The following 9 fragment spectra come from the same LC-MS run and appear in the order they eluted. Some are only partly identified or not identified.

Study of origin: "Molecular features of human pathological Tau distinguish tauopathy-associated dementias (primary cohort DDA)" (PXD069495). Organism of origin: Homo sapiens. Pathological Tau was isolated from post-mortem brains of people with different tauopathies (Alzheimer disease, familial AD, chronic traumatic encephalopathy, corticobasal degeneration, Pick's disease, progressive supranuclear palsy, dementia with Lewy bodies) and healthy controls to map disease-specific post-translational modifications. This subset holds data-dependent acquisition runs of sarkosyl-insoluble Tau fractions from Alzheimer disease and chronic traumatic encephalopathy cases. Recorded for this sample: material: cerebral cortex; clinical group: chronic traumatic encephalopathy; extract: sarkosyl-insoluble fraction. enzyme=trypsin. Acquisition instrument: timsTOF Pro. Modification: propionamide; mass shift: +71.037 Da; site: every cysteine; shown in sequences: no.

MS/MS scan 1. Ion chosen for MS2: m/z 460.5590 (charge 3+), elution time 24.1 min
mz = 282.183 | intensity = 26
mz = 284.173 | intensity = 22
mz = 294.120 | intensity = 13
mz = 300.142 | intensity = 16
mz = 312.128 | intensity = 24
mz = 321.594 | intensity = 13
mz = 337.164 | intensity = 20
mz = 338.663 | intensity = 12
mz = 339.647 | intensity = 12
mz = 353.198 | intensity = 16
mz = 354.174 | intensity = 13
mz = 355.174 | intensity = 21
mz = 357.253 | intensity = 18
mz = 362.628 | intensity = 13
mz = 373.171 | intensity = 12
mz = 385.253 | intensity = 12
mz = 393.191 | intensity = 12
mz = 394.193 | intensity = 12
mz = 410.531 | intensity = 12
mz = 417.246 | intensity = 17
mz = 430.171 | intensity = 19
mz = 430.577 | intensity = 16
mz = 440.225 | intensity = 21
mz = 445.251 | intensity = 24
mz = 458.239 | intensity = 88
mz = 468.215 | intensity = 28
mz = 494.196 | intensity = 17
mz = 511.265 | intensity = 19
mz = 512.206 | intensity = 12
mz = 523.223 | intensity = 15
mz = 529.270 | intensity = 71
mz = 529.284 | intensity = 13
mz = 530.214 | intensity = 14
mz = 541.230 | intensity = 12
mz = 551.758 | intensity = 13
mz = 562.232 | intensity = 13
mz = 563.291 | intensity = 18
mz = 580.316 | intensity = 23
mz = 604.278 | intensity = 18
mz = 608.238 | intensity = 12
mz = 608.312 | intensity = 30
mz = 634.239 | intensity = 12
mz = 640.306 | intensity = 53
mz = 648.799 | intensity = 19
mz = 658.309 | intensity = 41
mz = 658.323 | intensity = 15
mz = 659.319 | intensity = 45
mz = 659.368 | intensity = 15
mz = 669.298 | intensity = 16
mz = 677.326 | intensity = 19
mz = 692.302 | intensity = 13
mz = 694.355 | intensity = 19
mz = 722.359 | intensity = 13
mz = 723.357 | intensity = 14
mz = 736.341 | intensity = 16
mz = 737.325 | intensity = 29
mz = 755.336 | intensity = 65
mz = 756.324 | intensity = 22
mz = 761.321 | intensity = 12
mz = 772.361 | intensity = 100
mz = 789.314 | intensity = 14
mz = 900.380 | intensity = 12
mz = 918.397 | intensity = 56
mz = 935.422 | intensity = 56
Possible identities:
1) IS(-18.01)VYYNEASSHK | highly likely, 85%
Calculated mass: 1378.6517 Da
From protein: Tubulin beta-3 chain (TUBB3, Q13509)
Taxon: Homo sapiens
Residues whose order the peaks leave open: I1-V3, H11-K12
Marked peaks:
* 284.173 = y2
* 458.239 = y4
* 529.270 = y5
* 658.309 = y6
* 772.361 = y7
* 935.422 = y8
* 468.215 = y8++
* 282.183 = b3
* 445.251 = b4
* 608.312 = b5
* 722.359 = b6
* 353.198 = y3-H2O
* 354.174 = y3-NH3
* 440.225 = y4-H2O
* 511.265 = y5-H2O
* 640.306 = y6-H2O
* 755.336 = y7-NH3
* 918.397 = y8-NH3
* 541.230 = y9-NH3++
* 580.316 = a5
* 694.355 = a6

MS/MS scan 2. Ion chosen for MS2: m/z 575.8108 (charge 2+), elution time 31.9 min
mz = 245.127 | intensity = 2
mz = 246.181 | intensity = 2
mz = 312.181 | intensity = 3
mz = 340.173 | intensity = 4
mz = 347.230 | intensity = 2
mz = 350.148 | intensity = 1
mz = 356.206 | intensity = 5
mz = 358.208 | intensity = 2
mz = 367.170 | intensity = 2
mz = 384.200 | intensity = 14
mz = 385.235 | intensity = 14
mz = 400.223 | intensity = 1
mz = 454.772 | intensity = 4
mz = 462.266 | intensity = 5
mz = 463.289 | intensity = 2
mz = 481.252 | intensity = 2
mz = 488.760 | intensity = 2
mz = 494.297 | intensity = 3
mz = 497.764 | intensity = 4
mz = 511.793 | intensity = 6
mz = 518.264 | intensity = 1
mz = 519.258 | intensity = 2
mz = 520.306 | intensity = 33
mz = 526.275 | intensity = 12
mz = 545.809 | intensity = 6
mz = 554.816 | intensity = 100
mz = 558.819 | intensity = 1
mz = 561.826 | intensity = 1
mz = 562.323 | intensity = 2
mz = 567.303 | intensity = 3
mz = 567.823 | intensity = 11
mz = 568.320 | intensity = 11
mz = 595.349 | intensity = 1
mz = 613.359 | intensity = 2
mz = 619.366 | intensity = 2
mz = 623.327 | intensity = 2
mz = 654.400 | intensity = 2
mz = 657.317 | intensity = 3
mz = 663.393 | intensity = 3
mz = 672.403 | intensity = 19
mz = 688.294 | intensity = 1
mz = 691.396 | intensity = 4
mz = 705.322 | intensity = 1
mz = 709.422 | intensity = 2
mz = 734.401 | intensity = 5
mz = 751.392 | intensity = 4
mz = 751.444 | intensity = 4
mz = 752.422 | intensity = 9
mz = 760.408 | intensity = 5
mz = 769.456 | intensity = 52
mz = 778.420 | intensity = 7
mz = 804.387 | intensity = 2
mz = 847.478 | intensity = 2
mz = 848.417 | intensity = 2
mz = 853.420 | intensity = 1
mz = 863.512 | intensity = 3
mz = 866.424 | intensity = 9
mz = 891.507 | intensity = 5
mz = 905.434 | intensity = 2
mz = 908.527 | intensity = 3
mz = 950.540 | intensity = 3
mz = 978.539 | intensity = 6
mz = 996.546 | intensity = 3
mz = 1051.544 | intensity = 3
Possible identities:
1) VGKDQEFTVK | highly likely, 90%
Calculated mass: 1149.6030 Da
From protein: Filamin-A (FLNA, P21333)
Taxon: Homo sapiens
Residues whose order the peaks leave open: Q5-E6, V9-K10
Marked peaks:
* 246.181 = y2
* 347.230 = y3
* 494.297 = y4
* 751.392 = y6
* 866.424 = y7
* 497.764 = y8++
* 1051.544 = y9
* 526.275 = y9++
* 400.223 = b4
* 657.317 = b6
* 804.387 = b7
* 905.434 = b8
* 848.417 = y7-H2O
* 488.760 = y8-H2O++
* 567.303 = parent-NH3++

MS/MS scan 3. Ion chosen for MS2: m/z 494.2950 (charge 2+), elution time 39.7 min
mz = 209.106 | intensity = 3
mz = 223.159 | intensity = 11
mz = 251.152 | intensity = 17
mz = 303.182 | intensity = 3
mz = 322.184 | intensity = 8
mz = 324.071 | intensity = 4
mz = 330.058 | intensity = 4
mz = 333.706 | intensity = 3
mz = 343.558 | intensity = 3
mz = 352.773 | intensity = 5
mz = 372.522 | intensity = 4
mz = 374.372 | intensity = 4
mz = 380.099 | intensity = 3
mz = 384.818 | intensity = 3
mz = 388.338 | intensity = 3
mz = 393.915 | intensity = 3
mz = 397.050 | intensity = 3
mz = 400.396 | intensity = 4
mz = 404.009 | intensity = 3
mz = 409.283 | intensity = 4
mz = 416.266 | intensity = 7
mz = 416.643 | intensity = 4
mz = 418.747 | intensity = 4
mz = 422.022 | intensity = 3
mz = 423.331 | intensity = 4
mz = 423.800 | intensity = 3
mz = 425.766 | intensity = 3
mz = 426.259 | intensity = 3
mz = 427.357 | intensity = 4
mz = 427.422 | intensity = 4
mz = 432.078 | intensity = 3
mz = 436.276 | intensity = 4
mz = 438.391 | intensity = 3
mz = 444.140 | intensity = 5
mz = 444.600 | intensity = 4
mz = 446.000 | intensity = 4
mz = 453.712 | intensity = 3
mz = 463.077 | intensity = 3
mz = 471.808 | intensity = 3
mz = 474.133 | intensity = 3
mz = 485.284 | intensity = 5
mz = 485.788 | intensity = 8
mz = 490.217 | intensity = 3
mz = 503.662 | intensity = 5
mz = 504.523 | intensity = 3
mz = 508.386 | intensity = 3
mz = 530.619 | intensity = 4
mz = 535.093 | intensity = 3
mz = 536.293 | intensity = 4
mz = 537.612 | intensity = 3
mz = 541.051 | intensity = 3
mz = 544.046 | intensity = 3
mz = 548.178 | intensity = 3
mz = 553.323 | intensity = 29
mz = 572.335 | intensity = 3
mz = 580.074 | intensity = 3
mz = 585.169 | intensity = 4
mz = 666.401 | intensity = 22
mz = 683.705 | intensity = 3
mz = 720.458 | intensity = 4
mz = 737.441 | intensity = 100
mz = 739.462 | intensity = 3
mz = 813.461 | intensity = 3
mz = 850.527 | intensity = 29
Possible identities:
1) HLAIHLQR | almost certain, 99%
Calculated mass: 986.5774 Da
From protein: Aspartyl aminopeptidase (DNPEP, Q9ULA0)
Taxon: Homo sapiens
Residues whose order the peaks leave open: none
Marked peaks:
* 303.182 = y2
* 416.266 = y3
* 553.323 = y4
* 666.401 = y5
* 333.706 = y5++
* 737.441 = y6
* 850.527 = y7
* 425.766 = y7++
* 251.152 = b2
* 322.184 = b3
* 572.335 = b5
* 813.461 = b7
* 536.293 = y4-NH3
* 223.159 = a2
* 485.284 = parent-H2O++
* 485.788 = parent-NH3++

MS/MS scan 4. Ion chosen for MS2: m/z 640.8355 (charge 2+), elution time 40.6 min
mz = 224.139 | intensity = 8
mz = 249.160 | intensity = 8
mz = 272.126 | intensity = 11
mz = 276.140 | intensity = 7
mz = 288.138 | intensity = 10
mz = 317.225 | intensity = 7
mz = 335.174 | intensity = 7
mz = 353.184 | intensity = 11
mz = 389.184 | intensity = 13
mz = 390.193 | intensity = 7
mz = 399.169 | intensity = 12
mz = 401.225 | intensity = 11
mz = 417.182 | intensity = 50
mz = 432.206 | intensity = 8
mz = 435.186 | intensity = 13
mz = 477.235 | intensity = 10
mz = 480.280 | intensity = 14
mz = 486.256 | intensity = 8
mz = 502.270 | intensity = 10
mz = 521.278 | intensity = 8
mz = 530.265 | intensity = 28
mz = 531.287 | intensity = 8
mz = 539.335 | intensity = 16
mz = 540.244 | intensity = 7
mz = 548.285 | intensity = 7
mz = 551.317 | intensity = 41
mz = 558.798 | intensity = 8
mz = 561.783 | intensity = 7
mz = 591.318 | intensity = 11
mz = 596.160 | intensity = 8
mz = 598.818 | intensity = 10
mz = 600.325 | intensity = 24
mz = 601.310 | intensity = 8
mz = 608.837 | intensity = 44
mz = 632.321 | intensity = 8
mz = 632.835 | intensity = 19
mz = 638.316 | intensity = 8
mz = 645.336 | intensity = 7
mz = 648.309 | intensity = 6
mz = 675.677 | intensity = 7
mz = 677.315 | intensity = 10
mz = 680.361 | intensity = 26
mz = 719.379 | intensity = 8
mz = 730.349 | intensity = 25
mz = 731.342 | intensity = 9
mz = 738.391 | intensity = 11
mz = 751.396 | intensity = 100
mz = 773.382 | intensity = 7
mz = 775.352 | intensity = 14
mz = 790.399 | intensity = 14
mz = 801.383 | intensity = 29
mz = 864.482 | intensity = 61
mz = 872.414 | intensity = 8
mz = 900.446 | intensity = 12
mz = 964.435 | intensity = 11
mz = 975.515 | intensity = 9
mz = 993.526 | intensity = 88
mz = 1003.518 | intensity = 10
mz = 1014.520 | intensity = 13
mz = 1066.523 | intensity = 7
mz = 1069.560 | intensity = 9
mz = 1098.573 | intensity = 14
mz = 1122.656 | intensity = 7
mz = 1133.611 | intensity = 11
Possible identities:
1) (+27.99)-MKEIAEAYLGK | highly likely, 90%
Calculated mass: 1279.6482 Da
From protein: Heat shock cognate 71 kDa protein (HSPA8, P11142)
Taxon: Homo sapiens
Residues whose order the peaks leave open: M1-K2, L9-K11
Marked peaks:
* 480.280 = y4
* 551.317 = y5
* 680.361 = y6
* 751.396 = y7
* 864.482 = y8
* 993.526 = y9
* 288.138 = b2
* 417.182 = b3
* 530.265 = b4
* 601.310 = b5
* 730.349 = b6
* 801.383 = b7
* 964.435 = b8
* 975.515 = y9-H2O
* 399.169 = b3-H2O
* 389.184 = a3
* 502.270 = a4
* 773.382 = a7
* 632.321 = parent-NH3++
* 272.126 = int AEA
* 435.186 = int AEAY
* 477.235 = int EAYL

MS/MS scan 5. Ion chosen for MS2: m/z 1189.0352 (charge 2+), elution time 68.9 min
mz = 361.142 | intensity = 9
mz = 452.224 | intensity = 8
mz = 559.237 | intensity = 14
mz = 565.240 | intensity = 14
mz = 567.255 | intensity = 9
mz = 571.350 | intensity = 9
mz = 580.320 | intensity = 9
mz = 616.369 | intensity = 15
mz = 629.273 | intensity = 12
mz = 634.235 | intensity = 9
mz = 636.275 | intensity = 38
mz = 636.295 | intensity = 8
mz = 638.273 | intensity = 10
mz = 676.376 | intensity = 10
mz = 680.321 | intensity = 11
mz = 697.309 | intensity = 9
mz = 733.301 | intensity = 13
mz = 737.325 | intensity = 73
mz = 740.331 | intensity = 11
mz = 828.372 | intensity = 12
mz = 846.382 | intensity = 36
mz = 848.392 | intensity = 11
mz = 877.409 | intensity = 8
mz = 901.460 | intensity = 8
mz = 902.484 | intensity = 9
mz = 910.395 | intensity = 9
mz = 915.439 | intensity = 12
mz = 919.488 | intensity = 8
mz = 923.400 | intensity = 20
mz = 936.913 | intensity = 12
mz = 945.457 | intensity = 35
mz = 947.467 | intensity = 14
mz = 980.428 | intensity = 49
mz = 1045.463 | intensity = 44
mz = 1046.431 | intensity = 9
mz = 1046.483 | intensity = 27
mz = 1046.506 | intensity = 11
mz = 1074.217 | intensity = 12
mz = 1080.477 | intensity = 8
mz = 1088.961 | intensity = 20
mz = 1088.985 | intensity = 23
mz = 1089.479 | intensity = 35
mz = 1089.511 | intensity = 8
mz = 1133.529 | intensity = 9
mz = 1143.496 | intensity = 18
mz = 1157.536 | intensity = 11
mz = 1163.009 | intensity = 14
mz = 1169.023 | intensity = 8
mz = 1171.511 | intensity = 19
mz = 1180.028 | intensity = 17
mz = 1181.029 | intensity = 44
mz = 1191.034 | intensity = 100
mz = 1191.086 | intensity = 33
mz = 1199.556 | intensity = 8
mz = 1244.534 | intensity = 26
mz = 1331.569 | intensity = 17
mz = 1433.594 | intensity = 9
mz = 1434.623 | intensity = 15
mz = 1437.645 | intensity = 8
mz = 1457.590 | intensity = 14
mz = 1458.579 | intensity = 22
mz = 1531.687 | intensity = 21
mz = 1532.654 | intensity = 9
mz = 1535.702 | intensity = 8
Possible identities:
1) VTSPCCIVTSTYGWTANM(+15.99)ER | almost certain, 99%
Calculated mass: 2376.0548 Da
From protein: Heat shock protein HSP 90-alpha (HSP90AA1, P07900)
Taxon: Homo sapiens
Residues whose order the peaks leave open: V1-T2, P4-C6, N17-R20
Marked peaks:
* 565.240 = y4
* 636.275 = y5
* 737.325 = y6
* 923.400 = y7
* 980.428 = y8
* 1143.496 = y9
* 1244.534 = y10
* 1331.569 = y11
* 1531.687 = y13
* 1045.463 = y17++
* 1088.985 = y18++
* 733.301 = b6
* 846.382 = b7
* 945.457 = b8
* 1046.506 = b9
* 1133.529 = b10
* 1080.477 = y18-NH3++
* 828.372 = b7-H2O
* 1180.028 = parent-H2O++
* 559.237 = int PCCI
* 1089.479 = y18++ isotope

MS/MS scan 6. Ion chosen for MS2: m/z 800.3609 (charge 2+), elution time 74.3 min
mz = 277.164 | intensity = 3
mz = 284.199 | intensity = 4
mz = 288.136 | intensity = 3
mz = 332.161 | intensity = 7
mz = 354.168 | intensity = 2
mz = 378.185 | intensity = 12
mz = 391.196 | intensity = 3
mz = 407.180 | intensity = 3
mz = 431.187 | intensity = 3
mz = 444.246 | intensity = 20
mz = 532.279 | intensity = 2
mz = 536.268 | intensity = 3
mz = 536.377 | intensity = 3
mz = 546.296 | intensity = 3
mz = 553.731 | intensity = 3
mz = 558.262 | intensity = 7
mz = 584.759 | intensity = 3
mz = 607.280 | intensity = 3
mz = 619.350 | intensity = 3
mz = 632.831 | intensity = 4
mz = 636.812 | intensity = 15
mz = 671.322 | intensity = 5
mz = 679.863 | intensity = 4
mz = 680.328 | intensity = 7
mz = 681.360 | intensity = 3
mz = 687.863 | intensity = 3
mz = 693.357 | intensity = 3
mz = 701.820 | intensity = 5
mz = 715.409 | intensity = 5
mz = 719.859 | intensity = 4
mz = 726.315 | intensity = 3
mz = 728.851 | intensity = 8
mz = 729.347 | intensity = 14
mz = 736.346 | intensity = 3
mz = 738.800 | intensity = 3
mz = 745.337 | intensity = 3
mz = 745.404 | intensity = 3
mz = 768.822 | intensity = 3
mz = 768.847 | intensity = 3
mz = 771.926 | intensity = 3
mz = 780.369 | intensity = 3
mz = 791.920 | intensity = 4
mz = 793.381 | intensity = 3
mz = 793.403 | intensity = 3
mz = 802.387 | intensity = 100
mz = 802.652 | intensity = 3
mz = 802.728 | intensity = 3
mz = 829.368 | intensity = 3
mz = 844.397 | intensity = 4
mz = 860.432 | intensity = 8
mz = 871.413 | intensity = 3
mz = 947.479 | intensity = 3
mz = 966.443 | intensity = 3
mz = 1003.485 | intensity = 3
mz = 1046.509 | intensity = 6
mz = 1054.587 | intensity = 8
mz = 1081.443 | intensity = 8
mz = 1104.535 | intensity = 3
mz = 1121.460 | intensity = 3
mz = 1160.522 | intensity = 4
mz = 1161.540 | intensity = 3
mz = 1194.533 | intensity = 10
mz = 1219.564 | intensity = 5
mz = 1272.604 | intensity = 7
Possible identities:
1) (+27.99)-MFVLDEADEM(+15.99)LSR | less likely, 35%
Marked peaks:
* 1081.443 = y9
* 1194.533 = y10
* 745.337 = b6-H2O
* 378.185 = a3

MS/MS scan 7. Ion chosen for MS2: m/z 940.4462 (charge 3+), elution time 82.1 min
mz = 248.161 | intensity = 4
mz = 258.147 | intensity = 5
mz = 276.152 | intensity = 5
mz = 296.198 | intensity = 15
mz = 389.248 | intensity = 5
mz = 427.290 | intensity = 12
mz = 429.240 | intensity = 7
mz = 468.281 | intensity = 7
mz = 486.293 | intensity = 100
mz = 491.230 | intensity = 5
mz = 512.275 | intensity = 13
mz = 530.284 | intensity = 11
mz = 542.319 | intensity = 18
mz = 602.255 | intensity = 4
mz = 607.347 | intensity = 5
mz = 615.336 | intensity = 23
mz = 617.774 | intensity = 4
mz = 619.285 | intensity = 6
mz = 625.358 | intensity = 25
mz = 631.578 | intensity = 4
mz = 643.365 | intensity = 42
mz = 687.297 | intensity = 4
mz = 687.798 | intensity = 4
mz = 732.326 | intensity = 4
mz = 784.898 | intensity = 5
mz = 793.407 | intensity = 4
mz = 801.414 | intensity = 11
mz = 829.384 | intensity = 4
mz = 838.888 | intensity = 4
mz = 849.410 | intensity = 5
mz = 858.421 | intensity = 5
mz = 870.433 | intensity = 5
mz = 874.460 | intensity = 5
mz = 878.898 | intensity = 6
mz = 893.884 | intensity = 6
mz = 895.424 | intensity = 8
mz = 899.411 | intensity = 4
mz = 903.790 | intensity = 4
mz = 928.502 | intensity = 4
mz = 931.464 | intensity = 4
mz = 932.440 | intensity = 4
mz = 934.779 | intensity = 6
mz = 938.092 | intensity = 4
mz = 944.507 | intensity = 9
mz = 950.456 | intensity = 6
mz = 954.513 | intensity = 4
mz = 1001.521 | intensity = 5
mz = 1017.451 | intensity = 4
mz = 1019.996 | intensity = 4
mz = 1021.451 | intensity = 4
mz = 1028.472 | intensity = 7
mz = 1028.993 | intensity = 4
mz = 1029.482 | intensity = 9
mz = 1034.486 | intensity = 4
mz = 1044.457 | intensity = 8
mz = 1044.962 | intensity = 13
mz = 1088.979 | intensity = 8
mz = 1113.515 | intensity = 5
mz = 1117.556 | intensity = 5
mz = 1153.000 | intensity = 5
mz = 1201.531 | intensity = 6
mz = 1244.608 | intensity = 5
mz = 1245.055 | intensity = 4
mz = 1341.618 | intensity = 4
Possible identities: no reliable match

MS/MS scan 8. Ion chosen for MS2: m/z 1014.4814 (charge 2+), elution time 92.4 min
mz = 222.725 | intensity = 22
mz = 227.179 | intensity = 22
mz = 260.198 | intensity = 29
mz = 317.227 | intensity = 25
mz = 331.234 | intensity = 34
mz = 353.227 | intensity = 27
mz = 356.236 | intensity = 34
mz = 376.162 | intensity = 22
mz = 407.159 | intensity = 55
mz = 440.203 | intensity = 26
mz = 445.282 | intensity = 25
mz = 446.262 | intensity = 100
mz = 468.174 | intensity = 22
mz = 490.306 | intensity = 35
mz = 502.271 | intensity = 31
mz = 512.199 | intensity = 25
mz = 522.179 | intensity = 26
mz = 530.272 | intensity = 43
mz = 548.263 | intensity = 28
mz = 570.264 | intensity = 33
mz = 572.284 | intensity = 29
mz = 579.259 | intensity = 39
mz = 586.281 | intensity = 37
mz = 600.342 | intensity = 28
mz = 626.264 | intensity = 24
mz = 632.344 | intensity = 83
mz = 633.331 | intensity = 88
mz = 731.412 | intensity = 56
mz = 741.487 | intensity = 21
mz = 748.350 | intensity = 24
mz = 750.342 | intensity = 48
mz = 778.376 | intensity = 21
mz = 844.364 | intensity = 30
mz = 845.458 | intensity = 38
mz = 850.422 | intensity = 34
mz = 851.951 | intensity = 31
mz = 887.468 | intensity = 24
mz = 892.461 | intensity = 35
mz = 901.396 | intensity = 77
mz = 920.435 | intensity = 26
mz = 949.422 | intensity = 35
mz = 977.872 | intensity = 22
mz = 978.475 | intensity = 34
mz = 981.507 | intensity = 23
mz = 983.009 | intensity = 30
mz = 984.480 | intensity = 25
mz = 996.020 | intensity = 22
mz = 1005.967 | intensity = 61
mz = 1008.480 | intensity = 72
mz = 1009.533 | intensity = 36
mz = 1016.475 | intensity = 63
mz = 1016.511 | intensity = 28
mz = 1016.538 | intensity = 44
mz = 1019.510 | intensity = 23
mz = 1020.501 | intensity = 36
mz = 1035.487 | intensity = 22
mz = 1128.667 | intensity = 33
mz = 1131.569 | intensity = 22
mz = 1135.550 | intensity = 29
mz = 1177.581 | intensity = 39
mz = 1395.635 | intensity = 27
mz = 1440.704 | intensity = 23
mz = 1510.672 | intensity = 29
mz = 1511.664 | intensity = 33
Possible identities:
1) LLAGYDDFNCNVWDALK | almost certain, 99%
Calculated mass: 2026.9459 Da
From protein: Guanine nucleotide-binding protein G(I)/G(S)/G(T) subunit beta-1 (GNB1, P62873)
Taxon: Homo sapiens
Residues whose order the peaks leave open: A3-Y5, F8-N9, L16-K17
Marked peaks:
* 260.198 = y2
* 331.234 = y3
* 446.262 = y4
* 632.344 = y5
* 731.412 = y6
* 845.458 = y7
* 1019.510 = y8
* 1395.635 = y11
* 1510.672 = y12
* 901.396 = y15++
* 227.179 = b2
* 633.331 = b6
* 748.350 = b7
* 949.422 = y16-NH3++
* 1005.967 = parent-NH3++
* 407.159 = int AGYD
* 1511.664 = y12 isotope

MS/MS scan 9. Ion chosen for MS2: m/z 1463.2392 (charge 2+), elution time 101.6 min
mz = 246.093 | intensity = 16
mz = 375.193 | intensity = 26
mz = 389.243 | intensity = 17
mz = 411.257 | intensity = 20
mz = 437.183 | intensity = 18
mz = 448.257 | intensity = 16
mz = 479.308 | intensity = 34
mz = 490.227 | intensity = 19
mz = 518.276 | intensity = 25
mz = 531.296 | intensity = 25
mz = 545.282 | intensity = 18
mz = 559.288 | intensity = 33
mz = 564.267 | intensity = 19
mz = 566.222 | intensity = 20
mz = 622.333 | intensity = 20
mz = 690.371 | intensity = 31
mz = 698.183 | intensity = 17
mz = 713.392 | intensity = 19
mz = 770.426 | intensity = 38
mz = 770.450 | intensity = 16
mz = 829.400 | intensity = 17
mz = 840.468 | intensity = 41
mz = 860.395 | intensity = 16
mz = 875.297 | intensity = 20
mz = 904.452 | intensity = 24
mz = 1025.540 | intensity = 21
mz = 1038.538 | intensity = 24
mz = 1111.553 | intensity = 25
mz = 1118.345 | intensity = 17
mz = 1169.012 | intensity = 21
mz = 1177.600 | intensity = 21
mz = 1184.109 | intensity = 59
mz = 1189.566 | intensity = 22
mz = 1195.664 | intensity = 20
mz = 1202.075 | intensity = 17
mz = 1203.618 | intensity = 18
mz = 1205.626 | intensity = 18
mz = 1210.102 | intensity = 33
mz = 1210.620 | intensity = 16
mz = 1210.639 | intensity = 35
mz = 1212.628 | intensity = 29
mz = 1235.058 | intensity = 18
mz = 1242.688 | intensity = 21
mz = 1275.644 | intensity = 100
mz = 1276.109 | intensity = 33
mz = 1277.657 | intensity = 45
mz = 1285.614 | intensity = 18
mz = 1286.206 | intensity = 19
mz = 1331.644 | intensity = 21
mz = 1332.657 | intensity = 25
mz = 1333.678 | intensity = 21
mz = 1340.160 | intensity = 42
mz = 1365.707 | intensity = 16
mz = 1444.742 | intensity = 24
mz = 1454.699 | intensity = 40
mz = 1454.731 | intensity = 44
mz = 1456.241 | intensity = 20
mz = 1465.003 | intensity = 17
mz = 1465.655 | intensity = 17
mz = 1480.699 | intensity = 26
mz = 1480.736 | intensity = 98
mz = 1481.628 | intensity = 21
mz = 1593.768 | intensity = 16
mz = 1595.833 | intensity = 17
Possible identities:
1) VFQPSPLASQ(+0.98)FELPGDFFNLTAEEIK | about even, 55%
2) VFQPSPLASQFELPGDFFNLTAEEIK at M+1 | less likely, 10%
Deamidation and a 13C precursor both add about 1 Da.
Marked peaks under the best match:
* 389.243 = y3
* 518.276 = y4
* 690.371 = y6
* 1480.736 = y13
* 1184.109 = y21++
* 1276.109 = y23++
* 1340.160 = y24++
* 559.288 = b5
* 840.468 = b8
* 1203.618 = b11
* 1332.657 = b12
* 1331.644 = y24-NH3++
* 1038.538 = b10-H2O
* 531.296 = a5
* 1454.731 = parent-NH3++